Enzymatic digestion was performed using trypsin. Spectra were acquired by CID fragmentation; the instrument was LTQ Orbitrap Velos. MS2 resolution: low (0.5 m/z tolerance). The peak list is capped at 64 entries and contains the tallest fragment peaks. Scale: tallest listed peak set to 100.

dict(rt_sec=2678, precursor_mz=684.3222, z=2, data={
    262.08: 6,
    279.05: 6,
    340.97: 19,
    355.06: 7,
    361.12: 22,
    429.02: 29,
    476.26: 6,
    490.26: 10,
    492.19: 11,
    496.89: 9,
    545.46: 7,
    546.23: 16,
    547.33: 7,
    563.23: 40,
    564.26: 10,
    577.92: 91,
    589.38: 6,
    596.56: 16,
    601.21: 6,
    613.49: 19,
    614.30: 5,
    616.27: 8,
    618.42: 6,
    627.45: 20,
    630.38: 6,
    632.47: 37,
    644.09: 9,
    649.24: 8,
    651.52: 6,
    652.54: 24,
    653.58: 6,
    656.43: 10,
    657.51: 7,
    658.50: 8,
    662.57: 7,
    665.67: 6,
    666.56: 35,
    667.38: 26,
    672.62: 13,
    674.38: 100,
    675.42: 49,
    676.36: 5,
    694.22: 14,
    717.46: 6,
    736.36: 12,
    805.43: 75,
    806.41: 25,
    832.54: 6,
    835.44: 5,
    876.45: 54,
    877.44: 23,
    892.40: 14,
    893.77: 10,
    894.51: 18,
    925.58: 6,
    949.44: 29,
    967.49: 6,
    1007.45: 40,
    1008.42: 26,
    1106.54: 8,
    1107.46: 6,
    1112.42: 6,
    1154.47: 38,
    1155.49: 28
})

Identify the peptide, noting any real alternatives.
NVM[Oxidation]MAMPTTIDK, probability 99%

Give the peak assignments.
674.38 [y6], 577.92 [y10(2+)], 805.43 [y7], 876.45 [y8], 1007.45 [y9], 563.23 [b5], 1154.47 [y10], 1155.49 [y10+i], 1008.42 [y9+i], 806.41 [y7+i], 877.44 [y8+i], 361.12 [b3], 627.45 [y11(2+)], 546.23 [b5-NH3], 694.22 [b6], 892.40 [b8], 492.19 [b4], 564.26 [b5+i], 656.43 [y6-H2O], 1106.54 [b10], 547.33 [b5-NH3+i], 262.08 [y2], 1107.46 [b10+i], 476.26 [y4]